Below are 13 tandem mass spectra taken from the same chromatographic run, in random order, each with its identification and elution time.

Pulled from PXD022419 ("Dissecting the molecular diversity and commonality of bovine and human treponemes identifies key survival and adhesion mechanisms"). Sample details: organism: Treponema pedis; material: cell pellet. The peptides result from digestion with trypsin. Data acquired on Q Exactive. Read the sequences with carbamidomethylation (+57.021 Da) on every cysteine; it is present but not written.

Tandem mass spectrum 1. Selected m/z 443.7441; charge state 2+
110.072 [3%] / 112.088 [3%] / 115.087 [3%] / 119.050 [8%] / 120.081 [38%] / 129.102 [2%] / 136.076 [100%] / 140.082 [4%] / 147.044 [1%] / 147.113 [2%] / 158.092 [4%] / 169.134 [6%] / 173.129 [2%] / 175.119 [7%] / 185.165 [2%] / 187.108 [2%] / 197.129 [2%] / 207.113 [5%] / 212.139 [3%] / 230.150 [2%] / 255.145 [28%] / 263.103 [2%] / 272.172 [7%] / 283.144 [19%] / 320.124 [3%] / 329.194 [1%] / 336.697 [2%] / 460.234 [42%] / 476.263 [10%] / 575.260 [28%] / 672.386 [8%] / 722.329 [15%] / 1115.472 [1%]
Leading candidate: VDPVFGPR
Confidence in the match: 99%
What each peak is: {"112.088": "Imm-R-NH3", "120.081": "Imm-F", "158.092": "y1-NH3", "175.119": "y1", "187.108": "a2", "255.145": "y2-NH3", "272.172": "y2", "329.194": "y3", "336.697": "y6(2+)", "476.263": "y4", "672.386": "y6"}
Retention time: 34.9 min

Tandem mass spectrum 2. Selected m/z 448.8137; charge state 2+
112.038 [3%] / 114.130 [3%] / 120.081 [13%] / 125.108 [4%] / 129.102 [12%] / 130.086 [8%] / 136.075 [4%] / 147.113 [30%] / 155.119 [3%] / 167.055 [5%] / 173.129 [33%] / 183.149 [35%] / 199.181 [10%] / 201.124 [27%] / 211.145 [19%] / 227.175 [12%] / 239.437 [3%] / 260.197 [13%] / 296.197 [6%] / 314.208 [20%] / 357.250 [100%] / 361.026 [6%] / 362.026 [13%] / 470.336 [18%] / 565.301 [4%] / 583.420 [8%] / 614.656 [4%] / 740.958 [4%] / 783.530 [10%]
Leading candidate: LSLLLPIK
Confidence in the match: 99%
What each peak is: {"129.102": "y1-H2O", "130.086": "y1-NH3", "147.113": "y1", "173.129": "a2", "183.149": "internal LP-CO", "199.181": "internal LL-CO", "201.124": "b2", "211.145": "internal LP", "227.175": "internal LL", "260.197": "y2", "296.197": "b3-H2O", "314.208": "b3", "357.250": "y3", "470.336": "y4", "583.420": "y5", "783.530": "y7"}
Retention time: 55.9 min

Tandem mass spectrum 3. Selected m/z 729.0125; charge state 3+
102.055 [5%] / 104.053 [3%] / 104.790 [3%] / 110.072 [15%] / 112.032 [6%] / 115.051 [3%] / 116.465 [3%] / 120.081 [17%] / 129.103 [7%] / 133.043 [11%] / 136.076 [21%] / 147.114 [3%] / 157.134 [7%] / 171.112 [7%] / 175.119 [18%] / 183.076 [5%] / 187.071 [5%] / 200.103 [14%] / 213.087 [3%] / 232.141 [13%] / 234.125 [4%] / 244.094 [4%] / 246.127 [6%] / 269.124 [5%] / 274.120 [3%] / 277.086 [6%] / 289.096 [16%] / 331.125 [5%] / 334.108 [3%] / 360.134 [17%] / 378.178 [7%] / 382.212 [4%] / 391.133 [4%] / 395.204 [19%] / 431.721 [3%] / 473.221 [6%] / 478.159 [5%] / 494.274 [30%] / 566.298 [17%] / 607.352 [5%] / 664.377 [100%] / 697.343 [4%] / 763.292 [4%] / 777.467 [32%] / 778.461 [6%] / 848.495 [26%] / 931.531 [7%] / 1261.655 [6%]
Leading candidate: AQCLCGAVSGGEM[+15.9949]ALGIVYGR
Confidence in the match: 99%
What each peak is: {"102.055": "Imm-E", "104.053": "Imm-M", "115.051": "internal GG", "133.043": "Imm-C(cam)", "136.076": "Imm-Y", "171.112": "internal AV", "175.119": "y1", "183.076": "b2-NH3", "187.071": "internal GE", "200.103": "b2", "232.141": "y2", "244.094": "internal GGE", "246.127": "internal CL-CO", "274.120": "internal CL", "277.086": "internal EM[+15.9949]", "289.096": "internal QC", "331.125": "internal SGGE", "334.108": "internal GEM[+15.9949]", "360.134": "b3", "378.178": "y3-NH3", "395.204": "y3", "473.221": "b4", "494.274": "y4", "607.352": "y5", "664.377": "y6", "777.467": "y7", "848.495": "y8", "931.531": "y9-CH4SO", "1261.655": "y13-CH4SO"}
Retention time: 55.6 min

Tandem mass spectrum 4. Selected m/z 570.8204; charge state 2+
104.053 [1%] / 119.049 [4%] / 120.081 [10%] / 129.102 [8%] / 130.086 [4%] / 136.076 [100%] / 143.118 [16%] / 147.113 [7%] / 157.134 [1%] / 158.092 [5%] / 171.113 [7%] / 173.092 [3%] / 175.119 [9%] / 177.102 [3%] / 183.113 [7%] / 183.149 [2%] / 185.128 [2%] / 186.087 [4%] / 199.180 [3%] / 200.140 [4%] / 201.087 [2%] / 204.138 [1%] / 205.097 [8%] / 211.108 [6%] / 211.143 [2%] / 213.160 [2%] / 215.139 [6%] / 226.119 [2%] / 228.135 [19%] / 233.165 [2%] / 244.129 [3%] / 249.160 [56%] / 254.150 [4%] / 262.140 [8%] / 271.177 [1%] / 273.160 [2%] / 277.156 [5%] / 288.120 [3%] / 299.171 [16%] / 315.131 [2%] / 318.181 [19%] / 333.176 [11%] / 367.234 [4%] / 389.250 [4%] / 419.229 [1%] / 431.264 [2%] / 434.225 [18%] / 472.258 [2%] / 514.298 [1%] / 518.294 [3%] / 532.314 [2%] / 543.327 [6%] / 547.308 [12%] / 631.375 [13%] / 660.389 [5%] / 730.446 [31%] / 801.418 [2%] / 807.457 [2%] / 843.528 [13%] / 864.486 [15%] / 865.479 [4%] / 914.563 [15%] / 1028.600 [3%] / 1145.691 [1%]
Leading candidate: YIGFIITADK
Confidence in the match: 99%
What each peak is: {"120.081": "Imm-F", "129.102": "y1-H2O", "130.086": "y1-NH3", "136.076": "Imm-Y", "143.118": "internal IG-CO", "147.113": "y1", "171.113": "internal IG", "173.092": "internal TA", "177.102": "internal GF-CO", "205.097": "internal GF", "215.139": "internal IT", "244.129": "y2-H2O", "249.160": "a2", "262.140": "y2", "277.156": "b2", "288.120": "internal TAD", "318.181": "internal IGF", "333.176": "y3", "431.264": "internal IGFI", "434.225": "y4", "547.308": "y5", "660.389": "y6", "807.457": "y7", "864.486": "y8"}
Probable second peptide in the scan: LNAIVLETLR/2 at m/z 571.35, with y1 175.119, b2 228.135, b3 299.171, y3 389.250, y4 518.294, y5 631.375, y6 730.446, y7 843.528, y8 914.563
Retention time: 51.9 min

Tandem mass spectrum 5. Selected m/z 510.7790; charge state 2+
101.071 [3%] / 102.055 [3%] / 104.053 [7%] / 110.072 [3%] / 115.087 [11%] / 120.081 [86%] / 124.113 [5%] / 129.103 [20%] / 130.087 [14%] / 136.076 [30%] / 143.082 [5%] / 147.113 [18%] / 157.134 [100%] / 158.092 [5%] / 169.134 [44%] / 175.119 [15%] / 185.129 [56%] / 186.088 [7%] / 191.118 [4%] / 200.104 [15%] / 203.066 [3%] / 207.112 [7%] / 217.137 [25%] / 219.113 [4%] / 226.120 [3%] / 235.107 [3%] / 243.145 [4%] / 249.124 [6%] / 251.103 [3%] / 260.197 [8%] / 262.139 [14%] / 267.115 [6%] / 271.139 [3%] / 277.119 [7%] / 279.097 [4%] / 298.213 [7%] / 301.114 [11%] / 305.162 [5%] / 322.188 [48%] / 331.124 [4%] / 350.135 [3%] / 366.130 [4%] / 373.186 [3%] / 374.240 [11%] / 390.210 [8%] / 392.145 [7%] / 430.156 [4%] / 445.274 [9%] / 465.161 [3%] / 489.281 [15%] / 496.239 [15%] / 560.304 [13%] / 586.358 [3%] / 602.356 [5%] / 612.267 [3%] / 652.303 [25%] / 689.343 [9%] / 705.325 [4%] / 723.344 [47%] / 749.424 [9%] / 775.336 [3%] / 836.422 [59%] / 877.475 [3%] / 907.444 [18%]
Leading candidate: AILASQDFR
Confidence in the match: 99%
What each peak is: {"101.071": "Imm-Q", "120.081": "Imm-F", "157.134": "a2", "158.092": "y1-NH3", "175.119": "y1", "185.129": "b2", "298.213": "b3", "305.162": "y2-NH3", "322.188": "y2", "331.124": "internal SQD", "652.303": "y5", "705.325": "y6-H2O", "723.344": "y6", "836.422": "y7"}
Probable second peptide in the scan: IAFEDANIK/2 at m/z 510.77, with y1 147.113, y2 260.197, y3 374.240, y4 445.274, y5 560.304, y6 689.343
Retention time: 36.5 min

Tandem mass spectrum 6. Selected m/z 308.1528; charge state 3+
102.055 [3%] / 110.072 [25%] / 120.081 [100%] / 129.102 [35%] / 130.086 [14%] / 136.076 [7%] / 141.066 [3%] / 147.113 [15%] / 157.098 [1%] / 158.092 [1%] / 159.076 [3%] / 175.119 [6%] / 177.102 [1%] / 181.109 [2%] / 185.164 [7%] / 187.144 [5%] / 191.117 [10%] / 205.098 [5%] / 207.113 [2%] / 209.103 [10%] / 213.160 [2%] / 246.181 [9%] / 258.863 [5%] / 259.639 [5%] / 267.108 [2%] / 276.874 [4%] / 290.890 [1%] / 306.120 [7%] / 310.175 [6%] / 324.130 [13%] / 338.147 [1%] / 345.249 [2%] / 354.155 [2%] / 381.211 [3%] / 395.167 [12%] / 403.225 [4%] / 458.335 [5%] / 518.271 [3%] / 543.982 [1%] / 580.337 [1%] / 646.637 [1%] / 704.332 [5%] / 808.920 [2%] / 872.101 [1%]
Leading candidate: AFGEHAYK
Confidence in the match: 99%
What each peak is: {"102.055": "Imm-E", "110.072": "Imm-H", "120.081": "Imm-F", "129.102": "y1-H2O", "130.086": "y1-NH3", "136.076": "Imm-Y", "147.113": "y1", "177.102": "internal FG-CO", "181.109": "internal HA-CO", "191.117": "a2", "205.098": "internal FG", "209.103": "internal HA", "259.639": "y4(2+)", "267.108": "internal EH", "306.120": "internal GEH-H2O", "310.175": "y2", "324.130": "internal GEH", "338.147": "internal EHA", "381.211": "y3", "395.167": "internal GEHA", "518.271": "y4", "704.332": "y6"}
Retention time: 25.1 min

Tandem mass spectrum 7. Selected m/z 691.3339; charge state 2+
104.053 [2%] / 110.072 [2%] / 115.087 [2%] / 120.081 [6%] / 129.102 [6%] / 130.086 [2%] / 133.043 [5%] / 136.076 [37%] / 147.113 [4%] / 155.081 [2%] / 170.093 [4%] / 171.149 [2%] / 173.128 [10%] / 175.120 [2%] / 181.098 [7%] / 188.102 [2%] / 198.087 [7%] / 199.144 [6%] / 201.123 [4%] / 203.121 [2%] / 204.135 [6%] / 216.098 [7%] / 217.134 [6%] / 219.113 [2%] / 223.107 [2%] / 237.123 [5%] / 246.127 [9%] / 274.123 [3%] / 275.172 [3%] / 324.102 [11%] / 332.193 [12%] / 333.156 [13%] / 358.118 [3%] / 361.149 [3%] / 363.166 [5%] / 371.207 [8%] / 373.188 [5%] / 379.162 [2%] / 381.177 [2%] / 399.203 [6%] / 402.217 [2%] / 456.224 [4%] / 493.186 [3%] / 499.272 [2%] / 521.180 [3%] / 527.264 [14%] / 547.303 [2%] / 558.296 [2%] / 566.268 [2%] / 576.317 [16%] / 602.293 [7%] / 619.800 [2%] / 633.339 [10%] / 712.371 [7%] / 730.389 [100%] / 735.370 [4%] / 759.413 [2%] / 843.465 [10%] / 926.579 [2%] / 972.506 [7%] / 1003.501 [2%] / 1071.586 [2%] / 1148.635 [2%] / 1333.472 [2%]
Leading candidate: GGTYCIPGPFGAGK
Confidence in the match: 99%
What each peak is: {"120.081": "Imm-F", "129.102": "y1-H2O", "130.086": "y1-NH3", "133.043": "Imm-C(cam)", "136.076": "Imm-Y", "147.113": "y1", "155.081": "internal PG", "188.102": "a3", "198.087": "b3-H2O", "204.135": "y2", "216.098": "b3", "246.127": "internal CI-CO", "274.123": "internal CI", "275.172": "y3", "324.102": "internal YC", "332.193": "y4", "333.156": "internal FGAG", "361.149": "b4-H2O", "373.188": "internal PFGA", "379.162": "b4", "399.203": "internal PGPF", "456.224": "internal PGPFG", "521.180": "b5-H2O", "527.264": "internal PGPFGA", "576.317": "y6", "633.339": "y7", "730.389": "y8", "1003.501": "y10"}
Retention time: 46.2 min

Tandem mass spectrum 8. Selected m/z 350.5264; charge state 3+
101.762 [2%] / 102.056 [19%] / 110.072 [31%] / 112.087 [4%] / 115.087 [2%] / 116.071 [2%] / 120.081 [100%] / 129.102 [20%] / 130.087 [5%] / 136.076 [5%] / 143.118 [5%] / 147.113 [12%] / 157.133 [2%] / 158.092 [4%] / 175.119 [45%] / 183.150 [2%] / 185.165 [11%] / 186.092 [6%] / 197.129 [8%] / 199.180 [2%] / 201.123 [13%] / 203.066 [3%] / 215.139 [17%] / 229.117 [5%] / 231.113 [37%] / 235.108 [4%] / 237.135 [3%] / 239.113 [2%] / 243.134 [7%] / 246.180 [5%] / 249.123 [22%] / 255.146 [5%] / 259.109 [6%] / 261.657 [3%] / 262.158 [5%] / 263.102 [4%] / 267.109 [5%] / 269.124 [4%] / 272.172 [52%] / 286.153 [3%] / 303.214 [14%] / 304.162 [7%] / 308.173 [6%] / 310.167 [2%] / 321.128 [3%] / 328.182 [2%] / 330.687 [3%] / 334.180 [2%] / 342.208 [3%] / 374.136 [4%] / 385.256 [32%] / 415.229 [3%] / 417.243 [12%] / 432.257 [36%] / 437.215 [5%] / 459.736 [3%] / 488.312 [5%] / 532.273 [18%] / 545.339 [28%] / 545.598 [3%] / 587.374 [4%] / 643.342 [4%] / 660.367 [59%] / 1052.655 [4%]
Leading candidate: LEFDIERK
Confidence in the match: 99%
What each peak is: {"102.056": "Imm-E", "112.087": "Imm-R-NH3", "120.081": "Imm-F", "129.102": "y1-H2O", "130.087": "y1-NH3", "147.113": "y1", "215.139": "a2", "243.134": "b2", "303.214": "y2", "330.687": "y5(2+)", "415.229": "y3-NH3", "432.257": "y3", "459.736": "y7-H2O(2+)", "545.339": "y4", "643.342": "y5-NH3", "660.367": "y5"}
Retention time: 33.4 min

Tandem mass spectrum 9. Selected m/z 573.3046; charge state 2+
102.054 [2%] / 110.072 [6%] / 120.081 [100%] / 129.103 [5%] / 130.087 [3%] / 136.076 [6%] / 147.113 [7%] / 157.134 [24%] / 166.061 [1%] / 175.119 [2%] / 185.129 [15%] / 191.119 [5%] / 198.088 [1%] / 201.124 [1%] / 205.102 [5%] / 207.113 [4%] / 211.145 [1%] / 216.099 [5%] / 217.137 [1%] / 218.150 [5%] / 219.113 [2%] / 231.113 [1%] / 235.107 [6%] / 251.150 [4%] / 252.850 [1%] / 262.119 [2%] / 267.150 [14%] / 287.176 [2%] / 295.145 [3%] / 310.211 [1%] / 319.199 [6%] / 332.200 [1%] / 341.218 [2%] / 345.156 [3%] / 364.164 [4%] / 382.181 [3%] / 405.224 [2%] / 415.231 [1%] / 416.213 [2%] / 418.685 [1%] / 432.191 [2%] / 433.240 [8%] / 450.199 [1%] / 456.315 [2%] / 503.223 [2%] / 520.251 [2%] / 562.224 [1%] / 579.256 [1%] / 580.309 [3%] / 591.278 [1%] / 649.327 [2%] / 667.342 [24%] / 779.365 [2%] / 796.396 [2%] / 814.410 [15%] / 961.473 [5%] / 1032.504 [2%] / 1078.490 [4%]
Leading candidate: LAFFSFNTAK
Confidence in the match: 99%
What each peak is: {"120.081": "Imm-F", "129.103": "y1-H2O", "130.087": "y1-NH3", "147.113": "y1", "157.134": "a2", "185.129": "b2", "191.119": "internal AF-CO", "198.088": "internal NT-H2O", "201.124": "y2-NH3", "207.113": "internal FS-CO", "216.099": "internal NT", "218.150": "y2", "219.113": "internal AF", "235.107": "internal FS", "262.119": "internal FN", "267.150": "internal FF-CO", "295.145": "internal FF", "319.199": "y3", "332.200": "b3", "415.231": "y4-H2O", "416.213": "y4-NH3", "433.240": "y4", "450.199": "internal SFNT", "580.309": "y5", "649.327": "y6-H2O", "667.342": "y6", "796.396": "y7-H2O", "814.410": "y7", "961.473": "y8"}
Retention time: 54.9 min

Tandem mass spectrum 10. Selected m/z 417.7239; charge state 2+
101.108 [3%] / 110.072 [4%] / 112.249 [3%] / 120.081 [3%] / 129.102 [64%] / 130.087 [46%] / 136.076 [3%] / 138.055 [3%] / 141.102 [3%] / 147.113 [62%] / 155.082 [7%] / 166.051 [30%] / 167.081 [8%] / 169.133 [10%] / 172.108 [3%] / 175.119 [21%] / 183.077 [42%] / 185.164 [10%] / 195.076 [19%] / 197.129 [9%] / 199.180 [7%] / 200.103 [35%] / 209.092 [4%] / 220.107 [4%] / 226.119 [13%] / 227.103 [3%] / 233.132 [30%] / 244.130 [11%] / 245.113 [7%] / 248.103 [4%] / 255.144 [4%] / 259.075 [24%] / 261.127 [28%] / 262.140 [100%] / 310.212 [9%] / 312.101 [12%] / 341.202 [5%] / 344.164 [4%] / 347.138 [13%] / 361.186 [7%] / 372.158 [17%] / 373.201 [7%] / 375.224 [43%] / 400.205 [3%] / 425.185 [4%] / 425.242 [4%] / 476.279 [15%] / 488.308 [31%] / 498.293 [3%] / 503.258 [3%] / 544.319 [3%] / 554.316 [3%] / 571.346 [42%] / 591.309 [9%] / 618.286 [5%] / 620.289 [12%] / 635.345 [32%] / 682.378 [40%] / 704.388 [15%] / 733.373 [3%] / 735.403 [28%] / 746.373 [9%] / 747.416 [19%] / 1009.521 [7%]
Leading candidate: AQM[+15.9949]LLDK
Confidence in the match: 99%
What each peak is: {"101.108": "Imm-K", "129.102": "y1-H2O", "130.087": "y1-NH3", "147.113": "y1", "172.108": "a2", "183.077": "b2-NH3", "200.103": "b2", "233.132": "internal M[+15.9949]L-CO", "244.130": "y2-H2O", "245.113": "y2-NH3", "261.127": "internal M[+15.9949]L", "262.140": "y2", "347.138": "b3", "373.201": "y6-H2O(2+)", "375.224": "y3", "488.308": "y4", "571.346": "y5-CH4SO", "635.345": "y5", "746.373": "y6-NH3"}
Retention time: 23.5 min

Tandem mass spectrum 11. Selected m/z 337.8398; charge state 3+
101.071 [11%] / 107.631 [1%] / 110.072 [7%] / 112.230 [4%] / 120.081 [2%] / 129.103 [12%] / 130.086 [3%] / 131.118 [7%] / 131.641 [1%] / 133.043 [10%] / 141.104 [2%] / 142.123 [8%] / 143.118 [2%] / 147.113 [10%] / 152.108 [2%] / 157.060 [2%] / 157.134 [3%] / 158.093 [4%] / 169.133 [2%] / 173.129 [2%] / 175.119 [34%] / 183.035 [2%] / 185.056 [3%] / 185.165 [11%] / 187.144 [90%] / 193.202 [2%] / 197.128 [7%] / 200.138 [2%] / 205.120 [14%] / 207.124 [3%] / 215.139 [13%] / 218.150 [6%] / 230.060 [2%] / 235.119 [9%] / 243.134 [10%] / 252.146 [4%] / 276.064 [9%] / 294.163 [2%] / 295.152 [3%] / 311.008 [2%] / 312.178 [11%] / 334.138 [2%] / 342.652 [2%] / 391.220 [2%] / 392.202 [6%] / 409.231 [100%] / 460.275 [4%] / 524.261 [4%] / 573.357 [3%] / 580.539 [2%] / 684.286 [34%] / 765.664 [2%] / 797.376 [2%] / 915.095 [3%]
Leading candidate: ITLCDPHR
Confidence in the match: 99%
What each peak is: {"110.072": "Imm-H", "133.043": "Imm-C(cam)", "158.093": "y1-NH3", "175.119": "y1", "187.144": "a2", "197.128": "b2-H2O", "205.120": "y3(2+)", "207.124": "internal PH-CO", "215.139": "b2", "235.119": "internal PH", "276.064": "internal CD", "295.152": "y2-NH3", "312.178": "y2", "334.138": "y5-NH3(2+)", "342.652": "y5(2+)", "391.220": "y3-H2O", "392.202": "y3-NH3", "409.231": "y3", "524.261": "y4", "684.286": "y5", "797.376": "y6"}
Retention time: 24.3 min

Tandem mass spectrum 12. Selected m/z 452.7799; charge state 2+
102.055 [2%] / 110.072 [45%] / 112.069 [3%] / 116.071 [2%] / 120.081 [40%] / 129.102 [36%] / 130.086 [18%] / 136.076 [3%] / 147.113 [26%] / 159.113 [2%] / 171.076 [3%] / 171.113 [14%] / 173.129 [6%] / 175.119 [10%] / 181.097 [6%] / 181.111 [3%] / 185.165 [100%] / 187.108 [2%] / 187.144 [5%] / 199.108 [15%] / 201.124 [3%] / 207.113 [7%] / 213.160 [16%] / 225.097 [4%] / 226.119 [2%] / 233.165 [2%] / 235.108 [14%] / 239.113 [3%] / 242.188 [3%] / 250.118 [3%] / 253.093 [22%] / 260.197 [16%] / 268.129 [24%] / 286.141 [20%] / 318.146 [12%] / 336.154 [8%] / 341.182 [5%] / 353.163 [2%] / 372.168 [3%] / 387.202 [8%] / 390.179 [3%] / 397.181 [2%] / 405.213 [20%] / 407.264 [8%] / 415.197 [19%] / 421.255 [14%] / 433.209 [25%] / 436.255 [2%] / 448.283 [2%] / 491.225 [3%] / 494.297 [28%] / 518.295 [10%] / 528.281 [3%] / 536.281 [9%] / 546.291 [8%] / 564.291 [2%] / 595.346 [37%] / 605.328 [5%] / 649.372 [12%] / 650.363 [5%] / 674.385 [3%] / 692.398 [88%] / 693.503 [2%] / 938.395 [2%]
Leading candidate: IVPTSFLK
Confidence in the match: 99%
What each peak is: {"120.081": "Imm-F", "129.102": "y1-H2O", "130.086": "y1-NH3", "147.113": "y1", "171.113": "internal PT-CO", "181.097": "internal PT-H2O", "185.165": "a2", "199.108": "internal PT", "207.113": "internal SF-CO", "213.160": "b2", "235.108": "internal SF", "242.188": "y2-H2O", "260.197": "y2", "268.129": "internal PTS-H2O", "286.141": "internal PTS", "318.146": "internal TSF-H2O", "336.154": "internal TSF", "407.264": "y3", "433.209": "internal PTSF", "494.297": "y4", "546.291": "internal PTSFL", "595.346": "y5", "674.385": "y6-H2O", "692.398": "y6"}
Retention time: 43.1 min

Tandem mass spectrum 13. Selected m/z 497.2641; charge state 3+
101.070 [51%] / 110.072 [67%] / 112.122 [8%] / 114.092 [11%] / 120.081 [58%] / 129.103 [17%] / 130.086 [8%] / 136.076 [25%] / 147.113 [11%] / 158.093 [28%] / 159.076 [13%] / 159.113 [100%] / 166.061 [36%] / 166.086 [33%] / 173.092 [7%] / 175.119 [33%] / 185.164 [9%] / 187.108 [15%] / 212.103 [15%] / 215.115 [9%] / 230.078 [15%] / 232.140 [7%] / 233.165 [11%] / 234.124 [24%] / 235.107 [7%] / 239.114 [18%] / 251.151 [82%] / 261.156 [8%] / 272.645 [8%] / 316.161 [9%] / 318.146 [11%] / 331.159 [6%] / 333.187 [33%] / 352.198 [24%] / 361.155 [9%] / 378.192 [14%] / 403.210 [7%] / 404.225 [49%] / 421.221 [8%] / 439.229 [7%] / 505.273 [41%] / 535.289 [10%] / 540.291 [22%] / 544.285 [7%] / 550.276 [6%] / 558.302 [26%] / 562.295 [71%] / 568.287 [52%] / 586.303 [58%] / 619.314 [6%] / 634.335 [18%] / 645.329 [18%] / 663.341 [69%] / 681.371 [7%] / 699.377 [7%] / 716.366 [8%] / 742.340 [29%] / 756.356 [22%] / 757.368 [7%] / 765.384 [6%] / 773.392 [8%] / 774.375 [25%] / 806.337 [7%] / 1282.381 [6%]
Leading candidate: IHTSFIQTGTATGR
Confidence in the match: 99%
What each peak is: {"101.070": "Imm-Q", "110.072": "Imm-H", "120.081": "Imm-F", "158.093": "y1-NH3", "159.076": "internal TG", "173.092": "internal TA", "175.119": "y1", "215.115": "y2-NH3", "232.140": "y2", "235.107": "internal SF", "239.114": "internal HT", "251.151": "b2", "272.645": "y6-H2O(2+)", "316.161": "y3-NH3", "331.159": "internal TGTA", "333.187": "y3", "352.198": "b3", "404.225": "y4", "421.221": "b4-H2O", "439.229": "b4", "505.273": "y5", "544.285": "y6-H2O", "558.302": "a5", "562.295": "y6", "568.287": "b5-H2O", "586.303": "b5", "645.329": "y7-H2O", "663.341": "y7", "681.371": "b6-H2O", "699.377": "b6", "773.392": "y8-H2O", "774.375": "y8-NH3"}
Retention time: 32.6 min